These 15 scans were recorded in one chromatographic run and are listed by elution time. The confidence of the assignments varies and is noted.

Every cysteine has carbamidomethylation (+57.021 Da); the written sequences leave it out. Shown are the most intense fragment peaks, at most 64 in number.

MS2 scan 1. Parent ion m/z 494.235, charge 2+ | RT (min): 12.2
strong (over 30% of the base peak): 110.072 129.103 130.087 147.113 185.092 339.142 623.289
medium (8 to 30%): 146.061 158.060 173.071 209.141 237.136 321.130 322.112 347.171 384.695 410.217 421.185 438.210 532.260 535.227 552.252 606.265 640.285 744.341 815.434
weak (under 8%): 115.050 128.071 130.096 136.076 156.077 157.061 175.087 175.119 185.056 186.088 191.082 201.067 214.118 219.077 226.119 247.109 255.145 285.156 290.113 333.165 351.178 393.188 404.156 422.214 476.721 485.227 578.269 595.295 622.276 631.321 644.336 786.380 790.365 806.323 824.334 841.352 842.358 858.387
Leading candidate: no confident match
Observed mass: 986.455 Da

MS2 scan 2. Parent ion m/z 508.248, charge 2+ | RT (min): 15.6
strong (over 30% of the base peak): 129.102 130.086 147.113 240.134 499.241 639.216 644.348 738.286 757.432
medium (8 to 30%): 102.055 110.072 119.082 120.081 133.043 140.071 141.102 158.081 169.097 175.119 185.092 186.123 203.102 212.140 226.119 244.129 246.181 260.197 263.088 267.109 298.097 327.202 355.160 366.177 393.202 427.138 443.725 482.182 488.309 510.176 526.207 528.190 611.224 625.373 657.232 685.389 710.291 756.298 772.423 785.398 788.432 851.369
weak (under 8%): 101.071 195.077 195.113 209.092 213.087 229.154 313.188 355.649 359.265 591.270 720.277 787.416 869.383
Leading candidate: ECSLHELK
How sure: long shot
Observed mass: 1014.481 Da
Peak labels:
102.055 → a1
110.072 → immonium H
129.102 → y1-H2O
130.086 → y1-NH3
133.043 → immonium C(cam)
147.113 → y1
260.197 → y2
443.725 → y7 2+
499.241 → precursor-H2O 2+
738.286 → b6-H2O
756.298 → b6
851.369 → b7-H2O
869.383 → b7

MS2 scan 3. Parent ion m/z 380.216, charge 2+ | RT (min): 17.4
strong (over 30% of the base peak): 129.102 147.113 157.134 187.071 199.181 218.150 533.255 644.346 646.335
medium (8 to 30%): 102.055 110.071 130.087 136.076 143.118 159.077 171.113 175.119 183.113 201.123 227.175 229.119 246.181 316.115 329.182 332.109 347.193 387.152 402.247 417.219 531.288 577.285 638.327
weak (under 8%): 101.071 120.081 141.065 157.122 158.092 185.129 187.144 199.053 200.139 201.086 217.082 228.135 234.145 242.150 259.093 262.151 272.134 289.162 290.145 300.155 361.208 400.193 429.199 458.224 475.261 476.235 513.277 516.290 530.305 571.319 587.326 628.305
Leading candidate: IIGEEAK
How sure: near certain
Chemical formula: C33H58N8O12
Observed mass: 758.417 Da
Residues whose order the peaks leave open: none
Peak labels:
102.055 → immonium E
129.102 → y1-H2O
130.087 → y1-NH3
147.113 → y1
159.077 → GE-CO internal
187.071 → GE internal
199.181 → a2
200.139 → y2-H2O
201.086 → EA internal
201.123 → y2-NH3
218.150 → y2
227.175 → b2
259.093 → EE internal
300.155 → IGE internal
316.115 → GEE internal
329.182 → y3-H2O
347.193 → y3
387.152 → GEEA internal
429.199 → IGEE internal
458.224 → y4-H2O
476.235 → y4
533.255 → y5
646.335 → y6
Likely co-fragmented peptide: LGAVQNR (2+, m/z 379.22): b2 171.113, y1 175.119, b3 242.150, y2 289.162, y3 417.219, y4 516.290, y5 587.326, y6 644.346

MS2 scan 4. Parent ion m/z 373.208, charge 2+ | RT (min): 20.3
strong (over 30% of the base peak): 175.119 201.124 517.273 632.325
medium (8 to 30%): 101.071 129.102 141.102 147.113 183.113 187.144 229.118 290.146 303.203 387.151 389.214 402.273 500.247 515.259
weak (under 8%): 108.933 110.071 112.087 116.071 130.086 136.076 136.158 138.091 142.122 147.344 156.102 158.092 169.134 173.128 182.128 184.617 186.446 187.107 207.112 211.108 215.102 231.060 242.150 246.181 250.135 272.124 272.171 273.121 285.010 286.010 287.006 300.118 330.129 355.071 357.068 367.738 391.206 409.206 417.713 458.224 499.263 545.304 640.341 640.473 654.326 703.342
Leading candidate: LDDVGVK
How sure: toss-up
Alternatives: IDDVGVK [toss-up]
I/L variants: identical fragment masses.
Observed mass: 744.401 Da
Peak labels under the best match:
129.102 → y1-H2O
130.086 → y1-NH3
147.113 → y1
201.124 → a2
211.108 → b2-H2O
229.118 → b2
246.181 → y2
272.124 → DVG internal
303.203 → y3
330.129 → DDV internal
387.151 → DDVG internal
402.273 → y4
632.325 → y6

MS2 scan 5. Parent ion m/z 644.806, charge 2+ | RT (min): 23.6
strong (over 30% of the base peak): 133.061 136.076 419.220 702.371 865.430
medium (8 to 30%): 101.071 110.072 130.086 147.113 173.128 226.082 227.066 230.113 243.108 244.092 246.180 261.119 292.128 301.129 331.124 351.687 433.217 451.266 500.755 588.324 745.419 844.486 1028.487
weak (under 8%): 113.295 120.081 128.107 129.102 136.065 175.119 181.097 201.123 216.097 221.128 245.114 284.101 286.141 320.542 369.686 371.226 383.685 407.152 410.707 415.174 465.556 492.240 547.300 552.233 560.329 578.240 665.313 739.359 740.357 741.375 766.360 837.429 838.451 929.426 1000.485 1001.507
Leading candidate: no reliable match
Observed mass: 1287.597 Da

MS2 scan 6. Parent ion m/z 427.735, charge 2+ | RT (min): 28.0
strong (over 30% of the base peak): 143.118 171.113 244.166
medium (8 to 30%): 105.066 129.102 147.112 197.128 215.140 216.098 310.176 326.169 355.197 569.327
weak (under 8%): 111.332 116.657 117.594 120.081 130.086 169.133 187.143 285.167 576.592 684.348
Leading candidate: GLDPVEPK
How sure: likely
Observed mass: 853.455 Da
Peak labels:
129.102 → y1-H2O
130.086 → y1-NH3
143.118 → a2
147.112 → y1
169.133 → PV-CO internal
171.113 → b2
197.128 → PV internal
244.166 → y2
285.167 → y5 2+
326.169 → LDP internal
355.197 → y3-H2O
569.327 → y5
684.348 → y6

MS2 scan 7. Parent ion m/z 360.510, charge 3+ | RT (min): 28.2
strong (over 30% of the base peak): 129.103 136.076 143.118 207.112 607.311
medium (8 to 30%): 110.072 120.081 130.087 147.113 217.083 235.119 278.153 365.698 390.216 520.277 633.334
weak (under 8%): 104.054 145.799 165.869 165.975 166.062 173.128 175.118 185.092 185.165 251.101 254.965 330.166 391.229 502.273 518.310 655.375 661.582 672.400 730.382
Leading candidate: AYDPDKWGK
How sure: very likely
Chemical formula: C50H70N12O15
Observed mass: 1078.508 Da
Residues whose order the peaks leave open: A1-D3, W7-G8
Peak labels:
129.103 → y1-H2O
130.087 → y1-NH3
136.076 → immonium Y
147.113 → y1
207.112 → a2
365.698 → y6 2+
390.216 → y3
518.310 → y4
633.334 → y5
730.382 → y6

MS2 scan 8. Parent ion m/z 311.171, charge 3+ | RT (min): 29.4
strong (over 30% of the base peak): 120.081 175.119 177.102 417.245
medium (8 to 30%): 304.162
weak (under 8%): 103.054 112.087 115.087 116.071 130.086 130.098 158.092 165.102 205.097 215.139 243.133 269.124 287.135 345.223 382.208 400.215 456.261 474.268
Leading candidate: WKEALER
How sure: likely
Observed mass: 930.491 Da
Peak labels:
112.087 → immonium R-NH3
158.092 → b2 2+
175.119 → y1
287.135 → y2-NH3
304.162 → y2
400.215 → y3-NH3
417.245 → y3

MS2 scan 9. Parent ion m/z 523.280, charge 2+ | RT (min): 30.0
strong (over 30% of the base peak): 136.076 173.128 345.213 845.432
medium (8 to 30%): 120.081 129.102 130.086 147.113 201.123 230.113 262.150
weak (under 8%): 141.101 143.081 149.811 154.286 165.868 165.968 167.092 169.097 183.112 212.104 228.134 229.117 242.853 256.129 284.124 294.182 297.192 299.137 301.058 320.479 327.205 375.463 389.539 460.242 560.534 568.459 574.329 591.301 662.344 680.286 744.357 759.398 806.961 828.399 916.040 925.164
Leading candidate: SLGNTIDPTK
How sure: likely
Observed mass: 1044.545 Da
Peak labels:
129.102 → y1-H2O
130.086 → y1-NH3
147.113 → y1
173.128 → a2
183.112 → b2-H2O
201.123 → b2
229.117 → ID internal
327.205 → y3-H2O
345.213 → y3
460.242 → y4
845.432 → y8

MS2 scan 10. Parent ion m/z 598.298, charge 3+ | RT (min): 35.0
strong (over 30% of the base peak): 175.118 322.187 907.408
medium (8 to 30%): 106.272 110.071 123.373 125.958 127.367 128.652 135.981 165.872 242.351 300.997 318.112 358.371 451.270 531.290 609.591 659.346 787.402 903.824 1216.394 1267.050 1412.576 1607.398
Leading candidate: TVIHPDDEVQQVQER
How sure: very likely
Chemical formula: C75H121N23O28
Observed mass: 1791.872 Da
Residues whose order the peaks leave open: T1-H4, P5-E8, V12-E14
Peak labels:
110.071 → immonium H
175.118 → y1
451.270 → b4
531.290 → y4
659.346 → y5
787.402 → y6
907.408 → b8

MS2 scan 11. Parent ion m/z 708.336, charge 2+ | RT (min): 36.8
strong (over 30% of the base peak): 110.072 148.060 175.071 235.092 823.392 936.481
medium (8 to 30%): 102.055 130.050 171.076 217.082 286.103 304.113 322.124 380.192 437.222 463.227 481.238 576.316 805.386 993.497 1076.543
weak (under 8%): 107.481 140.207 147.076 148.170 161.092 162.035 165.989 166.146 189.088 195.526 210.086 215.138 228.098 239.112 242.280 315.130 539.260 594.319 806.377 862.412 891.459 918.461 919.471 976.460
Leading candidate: no reliable match
Observed mass: 1414.657 Da

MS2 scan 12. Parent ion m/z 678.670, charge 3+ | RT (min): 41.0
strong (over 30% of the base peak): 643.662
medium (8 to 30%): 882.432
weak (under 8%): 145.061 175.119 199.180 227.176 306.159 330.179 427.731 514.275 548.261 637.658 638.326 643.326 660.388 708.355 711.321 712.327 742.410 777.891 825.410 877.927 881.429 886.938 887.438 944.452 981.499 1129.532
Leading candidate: no reliable match
Observed mass: 2032.988 Da

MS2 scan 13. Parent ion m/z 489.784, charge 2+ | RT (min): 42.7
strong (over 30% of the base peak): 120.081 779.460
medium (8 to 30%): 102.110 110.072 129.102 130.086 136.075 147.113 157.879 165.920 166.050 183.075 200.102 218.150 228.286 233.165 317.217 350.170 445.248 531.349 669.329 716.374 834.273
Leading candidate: no reliable match
Observed mass: 977.553 Da

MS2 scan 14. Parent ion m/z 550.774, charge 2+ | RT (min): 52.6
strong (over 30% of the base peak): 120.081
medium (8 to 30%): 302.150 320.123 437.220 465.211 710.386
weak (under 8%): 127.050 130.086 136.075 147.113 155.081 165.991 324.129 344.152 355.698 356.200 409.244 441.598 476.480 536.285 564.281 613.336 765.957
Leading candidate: GDFAPGFYVK
How sure: very likely
Chemical formula: C54H73N11O14
Observed mass: 1099.533 Da
Residues whose order the peaks leave open: G1-F3, G6-F7, Y8-V9
Peak labels:
120.081 → immonium F
130.086 → y1-NH3
136.075 → immonium Y
147.113 → y1
155.081 → PG internal
302.150 → PGF internal
320.123 → b3
355.698 → y6 2+
409.244 → y3
465.211 → PGFY internal
564.281 → PGFYV internal
613.336 → y5
710.386 → y6

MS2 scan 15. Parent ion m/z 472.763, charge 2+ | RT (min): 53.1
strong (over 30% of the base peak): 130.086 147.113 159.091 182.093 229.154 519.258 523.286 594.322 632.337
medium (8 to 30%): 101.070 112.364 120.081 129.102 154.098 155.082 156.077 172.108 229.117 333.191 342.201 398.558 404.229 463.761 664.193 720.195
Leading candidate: QALLDAWK
How sure: very likely
Chemical formula: C44H69N11O12
Observed mass: 943.511 Da
Residues whose order the peaks leave open: Q1-L3
Peak labels:
101.070 → a1
129.102 → y1-H2O
130.086 → y1-NH3
147.113 → y1
159.091 → immonium W
172.108 → a2
182.093 → b2-H2O
229.117 → LD internal
333.191 → y2
342.201 → LLD internal
404.229 → y3
463.761 → precursor-H2O 2+
519.258 → y4
523.286 → b5-H2O
594.322 → b6-H2O
632.337 → y5

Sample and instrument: The sample is from Bacillus amyloliquefaciens. Culture supernatant proteins precipitated with ammonium sulfate, FASP digestion with trypsin, C18 desalting; nanoLC-MS/MS on C18 (60 min gradient) with Q Exactive, positive mode, data-dependent top10 HCD. Conditions of this sample: strain: Ba168 (CGMCC 6462); material: culture supernatant proteins; medium: inorganic nitrogen medium (glucose, ammonium sulfate); time: 72 h; extract: ammonium sulfate precipitate, tryptic digest. The peptides come from proteins digested with trypsin. Analysis was carried out on Q Exactive.